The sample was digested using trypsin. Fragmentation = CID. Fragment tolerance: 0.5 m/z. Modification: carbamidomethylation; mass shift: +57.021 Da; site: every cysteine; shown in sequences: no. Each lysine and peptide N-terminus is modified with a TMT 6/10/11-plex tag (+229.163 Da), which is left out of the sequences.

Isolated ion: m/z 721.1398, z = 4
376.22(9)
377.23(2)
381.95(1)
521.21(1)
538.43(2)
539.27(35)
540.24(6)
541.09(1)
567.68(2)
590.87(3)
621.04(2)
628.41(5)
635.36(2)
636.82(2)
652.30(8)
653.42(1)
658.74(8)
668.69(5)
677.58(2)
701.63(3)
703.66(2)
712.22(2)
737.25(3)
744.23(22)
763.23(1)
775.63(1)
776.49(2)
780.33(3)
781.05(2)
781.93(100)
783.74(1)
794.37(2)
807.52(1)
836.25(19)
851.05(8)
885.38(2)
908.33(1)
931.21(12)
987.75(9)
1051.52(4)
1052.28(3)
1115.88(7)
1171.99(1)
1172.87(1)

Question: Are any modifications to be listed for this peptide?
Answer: Nope.

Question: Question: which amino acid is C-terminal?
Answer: Lysine, i.e. K.

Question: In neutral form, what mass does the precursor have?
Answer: Applying (m/z − 1.00728) × 4 yields 2880.530 Da.

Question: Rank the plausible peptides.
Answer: ITREEVEGESLDLCLQQLYK (0.99)

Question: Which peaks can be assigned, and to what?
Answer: 376.22 [y_1]; 377.23 [y_1 13C]; 539.27 [y_2]; 540.24 [y_2 13C]; 652.30 [y_3]; 653.42 [y_3 13C]; 780.33 [y_4]; 781.93 [b_18+++]; 794.37 [b_12++]; 851.05 [b_13++]; 931.21 [b_14++]; 987.75 [b_15++]; 1051.52 [b_16++]; 1115.88 [b_17++]

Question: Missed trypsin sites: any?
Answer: The count is 1, after R3.